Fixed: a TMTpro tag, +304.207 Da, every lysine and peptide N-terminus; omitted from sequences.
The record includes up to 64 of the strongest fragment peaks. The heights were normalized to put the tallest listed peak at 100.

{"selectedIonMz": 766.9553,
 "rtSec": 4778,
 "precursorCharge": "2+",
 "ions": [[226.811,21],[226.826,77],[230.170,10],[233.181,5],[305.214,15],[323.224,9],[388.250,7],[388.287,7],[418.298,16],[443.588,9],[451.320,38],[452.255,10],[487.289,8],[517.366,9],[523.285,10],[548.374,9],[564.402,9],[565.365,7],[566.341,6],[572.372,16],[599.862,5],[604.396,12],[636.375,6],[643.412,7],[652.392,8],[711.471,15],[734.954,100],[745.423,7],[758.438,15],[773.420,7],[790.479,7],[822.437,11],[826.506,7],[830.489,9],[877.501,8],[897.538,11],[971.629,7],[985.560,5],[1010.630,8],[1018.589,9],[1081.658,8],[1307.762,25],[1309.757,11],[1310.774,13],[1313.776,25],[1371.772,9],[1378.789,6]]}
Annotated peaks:
305.21: whole tag
451.32: y(1)
452.26: b(1)
523.29: b(2)
564.40: y(2)
572.37: b(3)-CH4SO
636.38: b(3)
643.41: b(4)-CH4SO
711.47: y(3)
734.95: parent-CH4SO(2+)
758.44: parent-NH3(2+)
822.44: b(5)
826.51: y(4)
897.54: y(5)
1010.63: y(6)
1018.59: b(7)-CH4SO
1081.66: y(7)
Peptide matches: {"M[Oxidation]AIADFLK": "99%"}
Calculated mass: 1531.8929 Da
Mass error: +2.0 ppm
Bond coverage: 7 of 7
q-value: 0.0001
From protein: Methionyl-tRNA formyltransferase (fmt, Q6MJL7)
Taxon: Bdellovibrio bacteriovorus
Stretches of unproven order: none

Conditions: The sample was prepared from Bdellovibrio bacteriovorus HD100. The sample: strain: HD100 and K-12 MG1655; material: cell pellet; genotype: wild type; medium: Ca/HEPES buffer. The proteins underwent trypsin digestion. Recorded on Orbitrap Fusion Lumos.